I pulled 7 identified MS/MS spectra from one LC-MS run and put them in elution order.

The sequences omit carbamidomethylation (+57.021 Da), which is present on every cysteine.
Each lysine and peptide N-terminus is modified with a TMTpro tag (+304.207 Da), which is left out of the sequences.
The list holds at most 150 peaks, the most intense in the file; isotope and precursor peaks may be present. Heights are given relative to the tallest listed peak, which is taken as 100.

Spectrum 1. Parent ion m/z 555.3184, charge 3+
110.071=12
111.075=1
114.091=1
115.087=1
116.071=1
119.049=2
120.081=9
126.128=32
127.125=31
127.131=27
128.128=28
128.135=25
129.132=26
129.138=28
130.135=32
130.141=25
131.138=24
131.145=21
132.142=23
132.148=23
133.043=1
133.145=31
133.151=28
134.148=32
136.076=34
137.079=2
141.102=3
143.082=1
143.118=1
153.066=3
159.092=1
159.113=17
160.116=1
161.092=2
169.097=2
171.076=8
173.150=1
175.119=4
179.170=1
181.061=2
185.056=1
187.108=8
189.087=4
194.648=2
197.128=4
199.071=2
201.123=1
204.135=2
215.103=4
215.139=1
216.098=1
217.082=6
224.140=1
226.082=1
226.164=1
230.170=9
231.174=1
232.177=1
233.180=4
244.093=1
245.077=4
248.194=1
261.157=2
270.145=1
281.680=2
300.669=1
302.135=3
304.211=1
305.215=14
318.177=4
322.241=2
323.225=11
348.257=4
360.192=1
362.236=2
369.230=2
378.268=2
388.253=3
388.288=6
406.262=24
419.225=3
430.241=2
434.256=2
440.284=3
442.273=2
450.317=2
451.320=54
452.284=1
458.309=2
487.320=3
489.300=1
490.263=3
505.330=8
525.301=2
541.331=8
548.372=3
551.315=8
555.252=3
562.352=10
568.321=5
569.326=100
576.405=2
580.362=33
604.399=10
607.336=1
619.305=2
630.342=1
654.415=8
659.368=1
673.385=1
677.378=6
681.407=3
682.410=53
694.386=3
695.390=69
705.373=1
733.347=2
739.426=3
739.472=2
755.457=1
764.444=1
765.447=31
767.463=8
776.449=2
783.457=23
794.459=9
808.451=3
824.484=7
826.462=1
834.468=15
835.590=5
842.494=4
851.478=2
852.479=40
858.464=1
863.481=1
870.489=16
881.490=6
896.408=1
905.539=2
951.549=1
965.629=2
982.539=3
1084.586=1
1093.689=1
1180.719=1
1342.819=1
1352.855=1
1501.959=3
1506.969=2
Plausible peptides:
#1 TYLTSVDEK (99%)
Matched intensity: 81%
Backbone bonds with an ion: 8 of 8
Annotation:
| m/z | ion |
|---|---|
| 126.128 | reporter ion |
| 127.125 | reporter ion |
| 127.131 | reporter ion |
| 128.128 | reporter ion |
| 128.135 | reporter ion |
| 129.132 | reporter ion |
| 129.138 | reporter ion |
| 130.135 | reporter ion |
| 130.141 | reporter ion |
| 131.138 | reporter ion |
| 131.145 | reporter ion |
| 132.142 | reporter ion |
| 132.148 | reporter ion |
| 133.145 | reporter ion |
| 133.151 | reporter ion |
| 134.148 | reporter ion |
| 136.076 | imm(Y) |
| 137.079 | imm(Y) M+1 |
| 159.113 | internal SV-CO |
| 160.116 | internal SV-CO M+1 |
| 161.092 | internal TS-CO |
| 169.097 | internal SV-H2O |
| 171.076 | internal TS-H2O |
| 187.108 | internal SV |
| 189.087 | internal TS |
| 197.128 | internal LT-H2O |
| 215.103 | internal VD |
| 215.139 | internal LT |
| 217.082 | internal DE-CO |
| 226.164 | y1++ |
| 245.077 | internal DE |
| 281.680 | y2-H2O++ |
| 302.135 | internal SVD |
| 305.215 | whole tag |
| 378.268 | a1 |
| 406.262 | b1 |
| 451.320 | y1 |
| 541.331 | a2 |
| 551.315 | b2-H2O |
| 562.352 | y2-H2O |
| 569.326 | b2 |
| 580.362 | y2 |
| 654.415 | a3 |
| 677.378 | y3-H2O |
| 682.410 | b3 |
| 695.390 | y3 |
| 755.457 | a4 |
| 765.447 | b4-H2O |
| 776.449 | y4-H2O |
| 783.457 | b4 |
| 794.459 | y4 |
| 842.494 | a5 |
| 852.479 | b5-H2O |
| 863.481 | y5-H2O |
| 870.489 | b5 |
| 881.490 | y5 |
| 951.549 | b6-H2O |
| 982.539 | y6 |
| 1084.586 | b7 |

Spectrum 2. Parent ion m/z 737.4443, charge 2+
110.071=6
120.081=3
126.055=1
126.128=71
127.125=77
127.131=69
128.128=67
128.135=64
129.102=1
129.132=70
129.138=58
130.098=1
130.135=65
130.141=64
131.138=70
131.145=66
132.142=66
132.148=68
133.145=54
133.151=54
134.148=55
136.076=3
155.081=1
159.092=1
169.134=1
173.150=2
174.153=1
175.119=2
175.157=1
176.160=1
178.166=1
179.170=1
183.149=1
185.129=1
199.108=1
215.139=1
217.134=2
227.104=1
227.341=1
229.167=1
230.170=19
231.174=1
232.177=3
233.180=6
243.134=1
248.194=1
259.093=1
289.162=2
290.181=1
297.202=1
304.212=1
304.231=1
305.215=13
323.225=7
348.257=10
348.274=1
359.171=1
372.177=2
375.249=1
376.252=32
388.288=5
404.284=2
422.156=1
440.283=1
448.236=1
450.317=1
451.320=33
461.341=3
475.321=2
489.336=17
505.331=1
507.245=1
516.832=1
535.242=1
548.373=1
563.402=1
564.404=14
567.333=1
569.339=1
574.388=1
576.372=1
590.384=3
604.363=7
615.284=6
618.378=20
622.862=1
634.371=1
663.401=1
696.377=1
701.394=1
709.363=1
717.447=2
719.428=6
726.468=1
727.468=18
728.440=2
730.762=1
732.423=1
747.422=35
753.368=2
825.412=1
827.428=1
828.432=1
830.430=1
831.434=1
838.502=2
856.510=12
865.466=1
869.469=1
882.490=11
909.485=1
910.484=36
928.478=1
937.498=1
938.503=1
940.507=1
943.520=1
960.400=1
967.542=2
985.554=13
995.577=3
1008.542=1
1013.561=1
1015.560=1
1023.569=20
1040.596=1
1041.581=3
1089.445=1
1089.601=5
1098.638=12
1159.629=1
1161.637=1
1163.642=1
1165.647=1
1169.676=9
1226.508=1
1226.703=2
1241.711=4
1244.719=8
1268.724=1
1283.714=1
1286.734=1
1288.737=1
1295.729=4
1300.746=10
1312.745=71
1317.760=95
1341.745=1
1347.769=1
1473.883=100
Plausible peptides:
#1 AIEEYLK (99%)
Matched intensity: 80%
Backbone bonds with an ion: 6 of 6
Annotation:
| m/z | ion |
|---|---|
| 126.128 | reporter ion |
| 127.125 | reporter ion |
| 127.131 | reporter ion |
| 128.128 | reporter ion |
| 128.135 | reporter ion |
| 129.132 | reporter ion |
| 129.138 | reporter ion |
| 130.135 | reporter ion |
| 130.141 | reporter ion |
| 131.138 | reporter ion |
| 131.145 | reporter ion |
| 132.142 | reporter ion |
| 132.148 | reporter ion |
| 133.145 | reporter ion |
| 133.151 | reporter ion |
| 134.148 | reporter ion |
| 136.076 | imm(Y) |
| 305.215 | whole tag |
| 348.257 | a1 |
| 372.177 | internal IEE |
| 376.252 | b1 |
| 422.156 | internal EEY |
| 451.320 | y1 |
| 461.341 | a2 |
| 489.336 | b2 |
| 535.242 | internal IEEY |
| 564.404 | y2 |
| 590.384 | a3 |
| 618.378 | b3 |
| 719.428 | a4 |
| 727.468 | y3 |
| 728.440 | precursor-H2O++ |
| 747.422 | b4 |
| 838.502 | y4-H2O |
| 856.510 | y4 |
| 882.490 | a5 |
| 910.484 | b5 |
| 967.542 | y5-H2O |
| 985.554 | y5 |
| 995.577 | a6 |
| 1023.569 | b6 |
| 1098.638 | y6 |
| 1473.883 | precursor |

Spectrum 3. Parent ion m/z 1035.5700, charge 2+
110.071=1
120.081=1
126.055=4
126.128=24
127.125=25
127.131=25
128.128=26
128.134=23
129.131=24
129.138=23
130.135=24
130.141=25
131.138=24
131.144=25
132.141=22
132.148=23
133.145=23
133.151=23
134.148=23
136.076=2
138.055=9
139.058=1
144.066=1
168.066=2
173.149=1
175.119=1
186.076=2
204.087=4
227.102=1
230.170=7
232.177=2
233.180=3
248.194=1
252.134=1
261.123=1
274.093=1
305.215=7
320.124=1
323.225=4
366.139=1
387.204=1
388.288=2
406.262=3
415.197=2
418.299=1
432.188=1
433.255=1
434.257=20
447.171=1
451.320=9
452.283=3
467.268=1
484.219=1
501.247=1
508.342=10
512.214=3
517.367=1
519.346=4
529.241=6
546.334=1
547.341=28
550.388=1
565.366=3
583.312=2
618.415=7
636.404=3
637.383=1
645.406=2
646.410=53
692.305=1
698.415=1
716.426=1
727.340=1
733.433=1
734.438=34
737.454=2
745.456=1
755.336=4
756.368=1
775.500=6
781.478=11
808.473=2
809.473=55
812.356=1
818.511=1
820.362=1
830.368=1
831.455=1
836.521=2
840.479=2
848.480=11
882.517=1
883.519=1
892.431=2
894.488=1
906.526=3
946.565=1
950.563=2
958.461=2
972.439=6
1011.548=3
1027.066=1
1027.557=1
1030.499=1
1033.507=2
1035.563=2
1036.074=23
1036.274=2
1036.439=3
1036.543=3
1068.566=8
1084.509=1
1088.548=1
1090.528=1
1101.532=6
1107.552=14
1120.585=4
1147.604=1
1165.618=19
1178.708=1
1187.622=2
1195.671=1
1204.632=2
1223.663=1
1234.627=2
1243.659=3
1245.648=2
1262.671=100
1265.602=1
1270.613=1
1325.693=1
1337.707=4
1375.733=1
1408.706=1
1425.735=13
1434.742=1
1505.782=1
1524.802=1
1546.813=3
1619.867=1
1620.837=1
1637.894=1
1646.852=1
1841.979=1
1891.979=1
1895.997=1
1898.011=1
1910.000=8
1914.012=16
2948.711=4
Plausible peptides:
#1 FIATVNPEEEANK (90%)
Matched intensity: 41%
Backbone bonds with an ion: 10 of 12
Annotation:
| m/z | ion |
|---|---|
| 120.081 | imm(F) |
| 126.128 | reporter ion |
| 127.125 | reporter ion |
| 127.131 | reporter ion |
| 128.128 | reporter ion |
| 128.134 | reporter ion |
| 129.131 | reporter ion |
| 129.138 | reporter ion |
| 130.135 | reporter ion |
| 130.141 | reporter ion |
| 131.138 | reporter ion |
| 131.144 | reporter ion |
| 132.141 | reporter ion |
| 132.148 | reporter ion |
| 133.145 | reporter ion |
| 133.151 | reporter ion |
| 134.148 | reporter ion |
| 305.215 | whole tag |
| 451.320 | y1 |
| 452.283 | b1 |
| 565.366 | b2 |
| 636.404 | b3 |
| 737.454 | b4 |
| 818.511 | b5-H2O |
| 836.521 | b5 |
| 894.488 | y5 |
| 950.563 | b6 |
| 1027.066 | precursor-NH3++ |
| 1120.585 | y7 |
| 1234.627 | y8 |
| 1434.742 | b10 |
| 1505.782 | b11 |

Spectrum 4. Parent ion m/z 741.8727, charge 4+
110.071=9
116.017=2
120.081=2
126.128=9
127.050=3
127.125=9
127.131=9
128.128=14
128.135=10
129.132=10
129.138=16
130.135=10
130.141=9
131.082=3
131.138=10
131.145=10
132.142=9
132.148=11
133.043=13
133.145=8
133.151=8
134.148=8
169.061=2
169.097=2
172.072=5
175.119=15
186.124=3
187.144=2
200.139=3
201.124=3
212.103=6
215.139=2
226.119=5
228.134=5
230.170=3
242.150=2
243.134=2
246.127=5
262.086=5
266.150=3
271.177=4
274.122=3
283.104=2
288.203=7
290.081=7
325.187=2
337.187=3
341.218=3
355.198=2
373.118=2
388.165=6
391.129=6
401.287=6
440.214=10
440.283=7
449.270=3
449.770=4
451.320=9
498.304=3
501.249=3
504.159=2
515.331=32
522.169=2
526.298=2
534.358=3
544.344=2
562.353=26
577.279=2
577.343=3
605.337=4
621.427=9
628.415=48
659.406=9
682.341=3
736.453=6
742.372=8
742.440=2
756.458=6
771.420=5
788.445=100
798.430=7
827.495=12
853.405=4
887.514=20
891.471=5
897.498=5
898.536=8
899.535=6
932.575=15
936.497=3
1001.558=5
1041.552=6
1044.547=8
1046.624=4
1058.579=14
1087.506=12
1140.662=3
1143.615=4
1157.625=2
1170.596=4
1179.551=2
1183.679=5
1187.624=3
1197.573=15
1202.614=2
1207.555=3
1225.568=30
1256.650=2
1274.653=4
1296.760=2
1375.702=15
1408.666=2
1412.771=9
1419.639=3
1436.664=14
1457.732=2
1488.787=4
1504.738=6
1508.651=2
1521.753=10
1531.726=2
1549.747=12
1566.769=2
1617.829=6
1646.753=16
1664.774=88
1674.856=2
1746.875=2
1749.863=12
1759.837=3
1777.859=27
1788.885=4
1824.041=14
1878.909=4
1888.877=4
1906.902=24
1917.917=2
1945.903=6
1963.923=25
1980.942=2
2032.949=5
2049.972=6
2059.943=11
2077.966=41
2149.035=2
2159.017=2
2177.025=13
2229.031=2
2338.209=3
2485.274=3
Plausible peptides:
#1 CETMVYHPNIDLEGNVCLNILR (99%)
Matched intensity: 70%
Backbone bonds with an ion: 14 of 21
Annotation:
| m/z | ion |
|---|---|
| 110.071 | imm(H) |
| 126.128 | reporter ion |
| 127.125 | reporter ion |
| 127.131 | reporter ion |
| 128.128 | reporter ion |
| 128.135 | reporter ion |
| 129.132 | reporter ion |
| 129.138 | reporter ion |
| 130.135 | reporter ion |
| 130.141 | reporter ion |
| 131.138 | reporter ion |
| 131.145 | reporter ion |
| 132.142 | reporter ion |
| 132.148 | reporter ion |
| 133.043 | imm(C(cam)) |
| 133.145 | reporter ion |
| 133.151 | reporter ion |
| 134.148 | reporter ion |
| 172.072 | internal GN |
| 175.119 | y1 |
| 200.139 | internal NI-CO |
| 212.103 | internal PN |
| 215.139 | internal LE-CO |
| 228.134 | internal NI |
| 243.134 | internal LE |
| 246.127 | internal CL-CO |
| 271.177 | y2-NH3 |
| 274.122 | internal CL |
| 288.203 | y2 |
| 325.187 | internal PNI |
| 341.218 | internal LNI |
| 388.165 | internal CLN |
| 401.287 | y3 |
| 440.214 | internal PNID |
| 498.304 | y4-NH3 |
| 501.249 | internal CLNI |
| 515.331 | y4 |
| 628.415 | y5 |
| 682.341 | internal PNIDLE |
| 771.420 | y6-NH3 |
| 788.445 | y6 |
| 887.514 | y7 |
| 1001.558 | y8 |
| 1041.552 | y9-NH3 |
| 1058.579 | y9 |
| 1170.596 | y10-NH3 |
| 1187.624 | y10 |
| 1197.573 | a7 |
| 1207.555 | b7-H2O |
| 1225.568 | b7 |
| 1408.666 | a9 |
| 1419.639 | b9-NH3 |
| 1436.664 | b9 |
| 1521.753 | a10 |
| 1531.726 | b10-H2O |
| 1549.747 | b10 |
| 1646.753 | b11-H2O |
| 1664.774 | b11 |
| 1749.863 | a12 |
| 1759.837 | b12-H2O |
| 1777.859 | b12 |
| 1878.909 | a13 |
| 1888.877 | b13-H2O |
| 1906.902 | b13 |
| 1945.903 | b14-H2O |
| 1963.923 | b14 |
| 2049.972 | a15 |
| 2059.943 | b15-H2O |
| 2077.966 | b15 |
| 2149.035 | a16 |
| 2159.017 | b16-H2O |
| 2177.025 | b16 |

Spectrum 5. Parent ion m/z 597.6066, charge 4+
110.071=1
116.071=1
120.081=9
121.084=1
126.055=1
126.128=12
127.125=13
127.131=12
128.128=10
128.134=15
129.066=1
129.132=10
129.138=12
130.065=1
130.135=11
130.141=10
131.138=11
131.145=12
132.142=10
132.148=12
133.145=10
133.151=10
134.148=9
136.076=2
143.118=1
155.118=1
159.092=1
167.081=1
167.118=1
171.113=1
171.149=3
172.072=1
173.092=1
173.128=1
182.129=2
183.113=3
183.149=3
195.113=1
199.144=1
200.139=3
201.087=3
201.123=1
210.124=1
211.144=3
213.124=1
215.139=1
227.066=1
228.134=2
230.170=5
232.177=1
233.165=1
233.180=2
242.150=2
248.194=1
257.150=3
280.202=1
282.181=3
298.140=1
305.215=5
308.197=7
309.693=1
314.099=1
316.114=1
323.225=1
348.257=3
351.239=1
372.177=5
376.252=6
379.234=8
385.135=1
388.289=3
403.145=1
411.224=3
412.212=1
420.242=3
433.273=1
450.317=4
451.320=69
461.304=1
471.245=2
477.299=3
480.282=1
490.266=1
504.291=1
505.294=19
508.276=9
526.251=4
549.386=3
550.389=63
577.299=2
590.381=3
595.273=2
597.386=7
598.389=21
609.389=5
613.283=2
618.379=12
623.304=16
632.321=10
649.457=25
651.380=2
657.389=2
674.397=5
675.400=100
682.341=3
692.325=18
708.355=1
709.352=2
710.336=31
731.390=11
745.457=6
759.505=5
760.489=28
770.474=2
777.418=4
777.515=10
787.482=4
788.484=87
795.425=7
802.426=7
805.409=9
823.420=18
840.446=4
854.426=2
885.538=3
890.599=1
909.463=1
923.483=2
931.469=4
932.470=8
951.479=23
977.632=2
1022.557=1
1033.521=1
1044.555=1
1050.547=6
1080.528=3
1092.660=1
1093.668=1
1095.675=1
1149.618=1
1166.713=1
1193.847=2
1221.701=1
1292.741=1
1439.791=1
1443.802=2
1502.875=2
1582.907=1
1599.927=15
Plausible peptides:
#1 AELGLPPLAEDSIQVVK (99%)
Matched intensity: 70%
Backbone bonds with an ion: 15 of 16
Annotation:
| m/z | ion |
|---|---|
| 126.128 | reporter ion |
| 127.125 | reporter ion |
| 127.131 | reporter ion |
| 128.128 | reporter ion |
| 128.134 | reporter ion |
| 129.132 | reporter ion |
| 129.138 | reporter ion |
| 130.135 | reporter ion |
| 130.141 | reporter ion |
| 131.138 | reporter ion |
| 131.145 | reporter ion |
| 132.142 | reporter ion |
| 132.148 | reporter ion |
| 133.145 | reporter ion |
| 133.151 | reporter ion |
| 134.148 | reporter ion |
| 143.118 | internal LG-CO |
| 167.118 | internal PP-CO |
| 171.113 | internal LG |
| 171.149 | internal VV-CO |
| 173.092 | internal AE-CO |
| 173.128 | internal SI-CO |
| 183.113 | internal SI-H2O |
| 183.149 | internal LP-CO |
| 195.113 | internal PP |
| 199.144 | internal VV |
| 200.139 | internal QV-CO |
| 201.087 | internal AE |
| 201.123 | internal SI |
| 211.144 | internal LP |
| 228.134 | internal QV |
| 242.150 | internal IQ |
| 282.181 | internal PLA |
| 305.215 | whole tag |
| 308.197 | internal LPP |
| 316.114 | internal AED |
| 348.257 | a1 |
| 376.252 | b1 |
| 379.234 | internal PPLA |
| 403.145 | internal AEDS |
| 411.224 | internal PLAE |
| 451.320 | y1 |
| 477.299 | a2 |
| 505.294 | b2 |
| 508.276 | internal PPLAE |
| 526.251 | internal PLAED |
| 550.389 | y2 |
| 590.381 | a3 |
| 613.283 | internal PLAEDS |
| 618.379 | b3 |
| 623.304 | internal PPLAED |
| 649.457 | y3 |
| 657.389 | b4-H2O |
| 675.400 | b4 |
| 759.505 | y4-H2O |
| 760.489 | y4-NH3 |
| 770.474 | b5-H2O |
| 777.515 | y4 |
| 788.484 | b5 |
| 885.538 | b6 |
| 890.599 | y5 |
| 977.632 | y6 |
| 1092.660 | y7 |
| 1093.668 | y7 M+1 |
| 1095.675 | b8 |
| 1166.713 | b9 |
| 1221.701 | y8 |
| 1292.741 | y9 |
| 1502.875 | y11 |
| 1582.907 | y12-NH3 |
| 1599.927 | y12 |

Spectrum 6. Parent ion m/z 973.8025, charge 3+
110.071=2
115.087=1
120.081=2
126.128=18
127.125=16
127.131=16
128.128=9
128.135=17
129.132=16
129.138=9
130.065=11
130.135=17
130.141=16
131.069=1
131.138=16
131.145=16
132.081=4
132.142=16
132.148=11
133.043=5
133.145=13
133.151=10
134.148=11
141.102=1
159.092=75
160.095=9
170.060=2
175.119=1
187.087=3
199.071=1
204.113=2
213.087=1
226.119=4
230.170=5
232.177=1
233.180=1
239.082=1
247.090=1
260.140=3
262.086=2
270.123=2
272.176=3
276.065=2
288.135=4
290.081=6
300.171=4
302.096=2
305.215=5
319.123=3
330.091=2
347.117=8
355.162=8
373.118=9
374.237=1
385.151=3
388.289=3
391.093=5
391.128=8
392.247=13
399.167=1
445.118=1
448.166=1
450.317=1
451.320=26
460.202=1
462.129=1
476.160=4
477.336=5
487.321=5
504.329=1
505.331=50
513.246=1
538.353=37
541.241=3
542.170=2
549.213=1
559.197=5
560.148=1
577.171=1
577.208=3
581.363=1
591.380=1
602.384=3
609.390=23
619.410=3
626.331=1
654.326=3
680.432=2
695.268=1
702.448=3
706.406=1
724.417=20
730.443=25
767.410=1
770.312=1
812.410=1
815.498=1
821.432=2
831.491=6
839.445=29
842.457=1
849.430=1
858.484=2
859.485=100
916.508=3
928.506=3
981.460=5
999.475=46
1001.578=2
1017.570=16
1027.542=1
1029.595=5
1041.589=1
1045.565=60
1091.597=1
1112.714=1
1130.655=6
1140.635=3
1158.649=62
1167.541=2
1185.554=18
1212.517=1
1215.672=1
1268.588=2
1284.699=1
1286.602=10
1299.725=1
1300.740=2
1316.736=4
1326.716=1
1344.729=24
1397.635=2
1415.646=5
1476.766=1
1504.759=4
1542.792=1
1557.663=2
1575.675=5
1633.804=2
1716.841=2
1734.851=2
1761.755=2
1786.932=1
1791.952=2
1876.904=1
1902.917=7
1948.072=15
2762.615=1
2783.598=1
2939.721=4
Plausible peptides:
#1 SLPQEWLWCETWCDDASK (99%)
Matched intensity: 89%
Backbone bonds with an ion: 17 of 17
Annotation:
| m/z | ion |
|---|---|
| 126.128 | reporter ion |
| 127.125 | reporter ion |
| 127.131 | reporter ion |
| 128.128 | reporter ion |
| 128.135 | reporter ion |
| 129.132 | reporter ion |
| 129.138 | reporter ion |
| 130.135 | reporter ion |
| 130.141 | reporter ion |
| 131.138 | reporter ion |
| 131.145 | reporter ion |
| 132.142 | reporter ion |
| 132.148 | reporter ion |
| 133.043 | imm(C(cam)) |
| 133.145 | reporter ion |
| 133.151 | reporter ion |
| 134.148 | reporter ion |
| 159.092 | imm(W) |
| 160.095 | imm(W) M+1 |
| 226.119 | internal PQ |
| 260.140 | internal TW-CO |
| 262.086 | internal CE-CO |
| 270.123 | internal TW-H2O |
| 272.176 | internal WL-CO |
| 276.065 | internal CD |
| 288.135 | internal TW |
| 290.081 | internal CE |
| 300.171 | internal WL |
| 302.096 | internal DDA |
| 305.215 | whole tag |
| 319.123 | internal WC-CO |
| 347.117 | internal WC |
| 355.162 | internal PQE |
| 373.118 | internal CET-H2O |
| 391.093 | internal CDD |
| 391.128 | internal CET |
| 392.247 | b1 |
| 448.166 | internal TWC |
| 451.320 | y1 |
| 460.202 | internal LWC |
| 462.129 | internal CDDA |
| 476.160 | internal WCE |
| 477.336 | a2 |
| 487.321 | b2-H2O |
| 505.331 | b2 |
| 538.353 | y2 |
| 541.241 | internal PQEW |
| 577.171 | internal WCDD |
| 577.208 | internal WCET |
| 591.380 | y3-H2O |
| 602.384 | b3 |
| 609.390 | y3 |
| 654.326 | internal PQEWL |
| 702.448 | a4 |
| 706.406 | y4-H2O |
| 724.417 | y4 |
| 730.443 | b4 |
| 821.432 | y5-H2O |
| 831.491 | a5 |
| 839.445 | y5 |
| 842.457 | b5-NH3 |
| 859.485 | b5 |
| 981.460 | y6-H2O |
| 999.475 | y6 |
| 1017.570 | a6 |
| 1045.565 | b6 |
| 1130.655 | a7 |
| 1140.635 | b7-H2O |
| 1158.649 | b7 |
| 1167.541 | y7-H2O |
| 1185.554 | y7 |
| 1268.588 | y8-H2O |
| 1286.602 | y8 |
| 1316.736 | a8 |
| 1326.716 | b8-H2O |
| 1344.729 | b8 |
| 1397.635 | y9-H2O |
| 1415.646 | y9 |
| 1476.766 | a9 |
| 1504.759 | b9 |
| 1557.663 | y10-H2O |
| 1575.675 | y10 |
| 1633.804 | b10 |
| 1716.841 | b11-H2O |
| 1734.851 | b11 |
| 1761.755 | y11 |
| 1902.917 | b12-H2O |

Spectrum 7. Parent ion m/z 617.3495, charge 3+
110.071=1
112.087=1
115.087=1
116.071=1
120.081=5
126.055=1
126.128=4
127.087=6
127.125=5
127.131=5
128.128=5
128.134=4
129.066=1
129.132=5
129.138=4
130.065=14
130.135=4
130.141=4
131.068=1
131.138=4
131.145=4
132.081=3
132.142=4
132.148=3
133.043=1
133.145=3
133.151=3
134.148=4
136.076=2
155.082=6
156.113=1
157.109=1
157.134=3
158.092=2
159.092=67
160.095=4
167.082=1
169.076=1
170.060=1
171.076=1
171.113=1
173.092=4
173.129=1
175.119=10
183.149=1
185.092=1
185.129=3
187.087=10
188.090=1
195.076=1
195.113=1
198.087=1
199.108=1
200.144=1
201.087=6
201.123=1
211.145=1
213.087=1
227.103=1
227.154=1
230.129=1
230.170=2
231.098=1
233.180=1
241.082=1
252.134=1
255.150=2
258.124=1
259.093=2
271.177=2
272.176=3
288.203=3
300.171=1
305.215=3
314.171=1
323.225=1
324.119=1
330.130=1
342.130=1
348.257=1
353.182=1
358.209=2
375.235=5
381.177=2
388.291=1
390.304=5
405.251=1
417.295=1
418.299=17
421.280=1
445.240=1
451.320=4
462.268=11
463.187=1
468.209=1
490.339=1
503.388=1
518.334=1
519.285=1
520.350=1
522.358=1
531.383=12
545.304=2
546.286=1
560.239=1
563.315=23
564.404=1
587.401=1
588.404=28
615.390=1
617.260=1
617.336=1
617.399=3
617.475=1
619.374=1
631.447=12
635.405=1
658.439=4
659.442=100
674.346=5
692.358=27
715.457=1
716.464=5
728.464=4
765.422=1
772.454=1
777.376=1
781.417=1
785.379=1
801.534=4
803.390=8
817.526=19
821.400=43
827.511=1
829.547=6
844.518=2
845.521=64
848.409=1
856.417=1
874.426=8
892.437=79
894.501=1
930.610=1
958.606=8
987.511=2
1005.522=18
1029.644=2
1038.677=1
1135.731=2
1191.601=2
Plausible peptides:
#1 ILGAWLAEETSSLR (99%)
Matched intensity: 84%
Backbone bonds with an ion: 13 of 13
Annotation:
| m/z | ion |
|---|---|
| 112.087 | imm(R-NH3) |
| 126.128 | reporter ion |
| 127.125 | reporter ion |
| 127.131 | reporter ion |
| 128.128 | reporter ion |
| 128.134 | reporter ion |
| 129.066 | internal GA |
| 129.132 | reporter ion |
| 129.138 | reporter ion |
| 130.135 | reporter ion |
| 130.141 | reporter ion |
| 131.138 | reporter ion |
| 131.145 | reporter ion |
| 132.142 | reporter ion |
| 132.148 | reporter ion |
| 133.145 | reporter ion |
| 133.151 | reporter ion |
| 134.148 | reporter ion |
| 157.109 | y1-H2O |
| 157.134 | internal LA-CO |
| 158.092 | y1-NH3 |
| 159.092 | imm(W) |
| 160.095 | imm(W) M+1 |
| 171.113 | internal LG |
| 173.092 | internal AE-CO |
| 173.129 | internal SL-CO |
| 175.119 | y1 |
| 185.129 | internal LA |
| 201.087 | internal AE |
| 201.123 | internal SL |
| 213.087 | internal ET-H2O |
| 230.129 | internal AW-CO |
| 231.098 | internal ET |
| 241.082 | internal EE-H2O |
| 258.124 | internal AW |
| 259.093 | internal EE |
| 271.177 | y2-NH3 |
| 272.176 | internal WL-CO |
| 288.203 | y2 |
| 300.171 | internal WL |
| 305.215 | whole tag |
| 314.171 | internal LAE |
| 330.130 | internal AEE |
| 358.209 | y3-NH3 |
| 375.235 | y3 |
| 390.304 | a1 |
| 418.299 | b1 |
| 445.240 | y4-NH3 |
| 462.268 | y4 |
| 503.388 | a2 |
| 531.383 | b2 |
| 545.304 | y5-H2O |
| 546.286 | y5-NH3 |
| 563.315 | y5 |
| 588.404 | b3 |
| 631.447 | a4 |
| 659.442 | b4 |
| 674.346 | y6-H2O |
| 692.358 | y6 |
| 803.390 | y7-H2O |
| 817.526 | a5 |
| 821.400 | y7 |
| 827.511 | b5-H2O |
| 845.521 | b5 |
| 874.426 | y8-H2O |
| 892.437 | y8 |
| 930.610 | a6 |
| 958.606 | b6 |
| 987.511 | y9-H2O |
| 1005.522 | y9 |
| 1029.644 | b7 |
| 1191.601 | y10 |

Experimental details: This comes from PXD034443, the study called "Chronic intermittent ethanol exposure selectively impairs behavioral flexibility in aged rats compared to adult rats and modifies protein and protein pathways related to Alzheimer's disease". The sample analysed here came from Rattus norvegicus. Recorded for this sample: material: hippocampus; time: young adult (8 weeks old at start); tmt mix: ethanol gavage and water gavage rats; fraction: 2. The proteins had been digested by trypsin. Data acquired on Q Exactive HF.